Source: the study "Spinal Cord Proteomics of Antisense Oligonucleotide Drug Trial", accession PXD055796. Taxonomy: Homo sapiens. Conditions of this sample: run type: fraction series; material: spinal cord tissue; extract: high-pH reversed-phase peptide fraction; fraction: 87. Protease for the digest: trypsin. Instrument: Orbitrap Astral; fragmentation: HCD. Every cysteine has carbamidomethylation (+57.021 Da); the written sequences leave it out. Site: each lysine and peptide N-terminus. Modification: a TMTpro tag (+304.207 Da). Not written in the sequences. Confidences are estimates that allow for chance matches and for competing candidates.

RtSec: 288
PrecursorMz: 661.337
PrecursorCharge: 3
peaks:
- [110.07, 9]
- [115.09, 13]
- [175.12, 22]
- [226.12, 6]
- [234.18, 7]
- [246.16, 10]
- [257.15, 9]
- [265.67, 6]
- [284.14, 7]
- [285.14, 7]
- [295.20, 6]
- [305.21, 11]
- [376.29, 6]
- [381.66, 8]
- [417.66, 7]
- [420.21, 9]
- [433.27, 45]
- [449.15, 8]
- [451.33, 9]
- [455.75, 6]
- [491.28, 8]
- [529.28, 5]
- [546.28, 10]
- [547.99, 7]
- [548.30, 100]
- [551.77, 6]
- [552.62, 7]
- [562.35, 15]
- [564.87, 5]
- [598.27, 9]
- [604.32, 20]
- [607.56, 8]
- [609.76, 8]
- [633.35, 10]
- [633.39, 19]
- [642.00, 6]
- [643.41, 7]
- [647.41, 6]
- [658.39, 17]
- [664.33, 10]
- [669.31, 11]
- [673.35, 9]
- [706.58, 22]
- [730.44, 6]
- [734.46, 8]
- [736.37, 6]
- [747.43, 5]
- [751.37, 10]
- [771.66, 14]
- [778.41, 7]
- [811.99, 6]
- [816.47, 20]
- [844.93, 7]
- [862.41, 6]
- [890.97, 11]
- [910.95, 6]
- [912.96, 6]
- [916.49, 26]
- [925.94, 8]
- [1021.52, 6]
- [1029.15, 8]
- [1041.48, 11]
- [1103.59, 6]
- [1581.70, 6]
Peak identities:
y1 +R: 175.12
y5: 598.27
y6 +A: 669.31
y9 +CLV: 1041.48
b1 +Q: 433.27
b3 +PQ: 658.39
Imm-H: 110.07
intact tag: 305.21
Leading candidate: QPQPWCLVAHNGDR
Match confidence: 90%
Modified residues: only the fixed ones | Chemical formula: C80[13C]7H133N25[15N]2O24S | Theoretical neutral mass: 1980.9913 Da | Intensity explained: 19% | Bonds covered: 6 of 13 | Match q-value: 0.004 | Protein: Three-prime repair exonuclease 1 (TREX1, Q9NSU2) | Protein positions: 115-128 | Species: Homo sapiens | Precursor neutral mass: 1980.989 Da